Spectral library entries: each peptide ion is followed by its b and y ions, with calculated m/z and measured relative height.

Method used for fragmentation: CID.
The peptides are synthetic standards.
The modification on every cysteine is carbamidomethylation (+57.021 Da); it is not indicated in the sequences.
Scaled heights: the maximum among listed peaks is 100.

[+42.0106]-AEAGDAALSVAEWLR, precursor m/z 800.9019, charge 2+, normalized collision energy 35
243.098:1.0% "b(2)";288.203:13.0% "y(2)";314.135:5.0% "b(3)";371.156:3.0% "b(4)";
474.282:44.0% "y(3)";486.183:10.0% "b(5)";487.277:2.0% "y(8)++";522.795:1.0% "y(9)++";
557.220:28.0% "b(6)";558.314:5.0% "y(10)++";603.325:100.0% "y(4)";615.828:1.0% "y(11)++";
628.257:71.0% "b(7)";644.338:3.0% "y(12)++";674.362:73.0% "y(5)";679.857:3.0% "y(13)++";
741.341:63.0% "b(8)";744.378:8.0% "y(14)++";773.430:41.0% "y(6)";828.373:23.0% "b(9)";
860.462:84.0% "y(7)";927.442:14.0% "b(10)";973.547:37.0% "y(8)";998.479:69.0% "b(11)";
1044.584:17.0% "y(9)";1115.621:4.0% "y(10)";1127.521:20.0% "b(12)";1230.648:3.0% "y(11)";
1287.669:2.0% "y(12)";1313.601:18.0% "b(13)";1426.685:25.0% "b(14)"

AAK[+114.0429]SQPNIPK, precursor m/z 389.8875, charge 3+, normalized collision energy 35
143.081:9.0% "b(2)";147.113:2.0% "y(1)";193.113:4.0% "b(3)++";236.629:5.0% "b(4)++";
244.166:14.0% "y(2)";284.676:55.0% "y(5)++";300.659:50.0% "b(5)++";348.706:3.0% "y(6)++";
357.250:8.0% "y(3)";385.219:2.0% "b(3)";406.206:4.0% "b(7)++";462.749:6.0% "b(8)++";
471.293:7.0% "y(4)";472.251:5.0% "b(4)";511.275:2.0% "b(9)++";513.291:28.0% "y(8)++";
548.809:4.0% "y(9)++";568.345:100.0% "y(5)";600.310:18.0% "b(5)"

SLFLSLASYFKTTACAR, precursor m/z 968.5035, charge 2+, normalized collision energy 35
348.192:7.4% "b(3)";461.276:3.7% "b(4)";477.224:5.6% "y(4)";548.308:5.6% "b(5)";
559.277:3.7% "y(9)++";578.271:14.8% "y(5)";602.793:5.6% "y(10)++";638.311:5.6% "y(11)++";
661.392:9.3% "b(6)";679.319:42.6% "y(6)";694.853:13.0% "y(12)++";730.395:3.7% "b(13)++";
732.429:3.7% "b(7)";738.369:24.1% "y(13)++";765.914:3.7% "b(14)++";794.911:24.1% "y(14)++";
807.414:35.2% "y(7)";819.461:5.6% "b(8)";845.929:5.6% "b(15)++";868.445:27.8% "y(15)++";
881.448:7.4% "b(16)++";924.987:64.8% "y(16)++";954.483:61.1% "y(8)";982.524:1.9% "b(9)";
1117.546:57.4% "y(9)";1129.593:7.4% "b(10)";1204.578:98.1% "y(10)";1257.688:5.6% "b(11)";
1275.615:100.0% "y(11)";1358.735:11.1% "b(12)";1388.699:27.8% "y(12)";1459.783:1.9% "b(13)";
1475.731:35.2% "y(13)";1530.820:3.7% "b(14)";1588.815:7.4% "y(14)";1735.884:1.9% "y(15)";
1761.888:5.6% "b(16)"

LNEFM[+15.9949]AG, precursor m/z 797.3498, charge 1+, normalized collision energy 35
228.134:1.0% "b(2)";294.112:21.0% "y(3)";357.177:7.0% "b(3)";441.180:30.0% "y(4)";
504.245:22.0% "b(4)";570.223:21.0% "y(5)";651.281:95.0% "b(5)";684.266:5.0% "y(6)";
722.318:100.0% "b(6)"

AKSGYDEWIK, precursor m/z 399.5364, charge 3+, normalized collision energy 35
130.602:13.0% "y(2)++";147.113:27.0% "y(1)";200.139:32.0% "b(2)";223.642:10.0% "y(3)++";
254.132:19.0% "b(5)++";260.197:22.0% "y(2)";287.171:2.0% "b(3)";288.163:12.0% "y(4)++";
311.645:49.0% "b(6)++";344.193:8.0% "b(4)";345.676:50.0% "y(5)++";376.167:36.0% "b(7)++";
427.208:12.0% "y(6)++";446.276:82.0% "y(3)";455.719:17.0% "y(7)++";469.206:15.0% "b(8)++";
499.235:100.0% "y(8)++";507.256:29.0% "b(5)";525.748:9.0% "b(9)++";563.282:36.0% "y(9)++";
575.319:51.0% "y(4)";622.283:11.0% "b(6)";690.346:45.0% "y(5)";751.326:6.0% "b(7)";
853.409:3.0% "y(6)";937.405:3.0% "b(8)"

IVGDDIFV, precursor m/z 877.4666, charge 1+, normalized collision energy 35
378.239:1.0% "y(3)";385.208:8.0% "b(4)";493.266:1.0% "y(4)";500.235:26.0% "b(5)";
608.293:2.0% "y(5)";613.319:83.0% "b(6)";665.314:18.0% "y(6)";760.388:100.0% "b(7)";
764.383:31.0% "y(7)"

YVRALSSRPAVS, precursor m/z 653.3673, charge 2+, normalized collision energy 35
205.118:1.0% "y(2)";263.139:5.0% "b(2)";373.208:9.0% "y(4)";419.240:18.0% "b(3)";
444.251:1.0% "y(9)++";467.267:48.0% "b(8)++";490.277:4.0% "b(4)";515.793:11.0% "b(9)++";
522.301:10.0% "y(10)++";529.309:10.0% "y(5)";551.312:32.0% "b(10)++";571.836:17.0% "y(11)++";
600.846:100.0% "b(11)++";603.361:9.0% "b(5)";616.341:9.0% "y(6)";690.393:4.0% "b(6)";
703.373:23.0% "y(7)";777.425:6.0% "b(7)";816.457:22.0% "y(8)";887.495:49.0% "y(9)";
933.526:10.0% "b(8)";1030.579:1.0% "b(9)"

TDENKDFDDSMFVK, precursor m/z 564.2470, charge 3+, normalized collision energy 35
217.082:13.0% "b(2)";246.181:2.0% "y(2)";346.124:3.0% "b(3)";352.148:2.0% "b(6)++";
363.678:2.0% "y(6)++";393.250:6.0% "y(3)";421.192:3.0% "y(7)++";425.682:3.0% "b(7)++";
460.167:2.0% "b(4)";483.196:16.0% "b(8)++";494.726:5.0% "y(8)++";524.290:8.0% "y(4)";
540.709:10.0% "b(9)++";552.239:15.0% "y(9)++";584.225:3.0% "b(10)++";588.262:2.0% "b(5)";
611.322:14.0% "y(5)";616.287:6.0% "y(10)++";673.308:24.0% "y(11)++";703.289:5.0% "b(6)";
723.280:2.0% "b(12)++";726.349:22.0% "y(6)";737.830:100.0% "y(12)++";772.814:2.0% "b(13)++";
795.343:26.0% "y(13)++";841.376:13.0% "y(7)";850.358:4.0% "b(7)";965.385:2.0% "b(8)";
988.444:2.0% "y(8)";1103.471:2.0% "y(9)"

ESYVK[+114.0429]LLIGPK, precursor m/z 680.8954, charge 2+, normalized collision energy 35
217.082:1.0% "b(2)";244.166:10.0% "y(2)";301.187:100.0% "y(3)";361.179:2.0% "b(5)++";
380.145:11.0% "b(3)";414.271:41.0% "y(4)";441.792:13.0% "y(7)++";474.263:1.0% "b(7)++";
479.214:7.0% "b(4)";491.326:33.0% "y(8)++";527.355:48.0% "y(5)";559.316:7.0% "b(9)++";
572.858:76.0% "y(9)++";607.843:5.0% "b(10)++";616.374:27.0% "y(10)++";640.439:90.0% "y(6)";
721.352:13.0% "b(5)";834.436:8.0% "b(6)";882.577:97.0% "y(7)";947.520:13.0% "b(7)";
981.646:27.0% "y(8)";1060.604:44.0% "b(8)";1117.625:7.0% "b(9)";1144.709:5.0% "y(9)";
1214.678:3.0% "b(10)";1231.741:2.0% "y(10)"